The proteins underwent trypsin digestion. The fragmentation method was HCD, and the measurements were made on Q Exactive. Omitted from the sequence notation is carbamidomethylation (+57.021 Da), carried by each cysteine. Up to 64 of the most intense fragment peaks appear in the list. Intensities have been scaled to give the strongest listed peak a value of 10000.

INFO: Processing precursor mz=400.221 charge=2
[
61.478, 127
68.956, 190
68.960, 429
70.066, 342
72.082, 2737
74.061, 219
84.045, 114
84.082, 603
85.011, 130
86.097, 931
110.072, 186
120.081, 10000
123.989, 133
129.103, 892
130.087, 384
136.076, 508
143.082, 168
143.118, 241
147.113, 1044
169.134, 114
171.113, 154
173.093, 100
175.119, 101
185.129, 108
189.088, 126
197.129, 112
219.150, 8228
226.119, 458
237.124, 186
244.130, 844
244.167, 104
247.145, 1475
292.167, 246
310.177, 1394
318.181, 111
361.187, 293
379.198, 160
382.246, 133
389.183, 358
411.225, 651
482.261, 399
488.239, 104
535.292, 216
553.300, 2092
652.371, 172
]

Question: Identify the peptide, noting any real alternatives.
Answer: FVAATYK, 0.99

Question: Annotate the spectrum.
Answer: [(72.082, "imm(V)"), (74.061, "imm(T)"), (84.082, "imm(K-NH3)"), (120.081, "imm(F)"), (129.103, "y(1)-H2O"), (130.087, "y(1)-NH3"), (136.076, "imm(Y)"), (143.082, "internal AA"), (143.118, "internal VA-CO"), (147.113, "y(1)"), (171.113, "internal VA"), (173.093, "internal AT"), (219.150, "a(2)"), (226.119, "internal AAT-H2O"), (244.130, "internal AAT"), (247.145, "b(2)"), (292.167, "y(2)-H2O"), (310.177, "y(2)"), (318.181, "b(3)"), (411.225, "y(3)"), (482.261, "y(4)"), (535.292, "y(5)-H2O"), (553.300, "y(5)"), (652.371, "y(6)")]

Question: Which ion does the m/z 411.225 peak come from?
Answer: Peak at m/z 411.225, assigned y(3): the last 3 residues (TYK), charge 1+.

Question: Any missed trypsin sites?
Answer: None were missed.

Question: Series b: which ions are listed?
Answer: b2 and b3.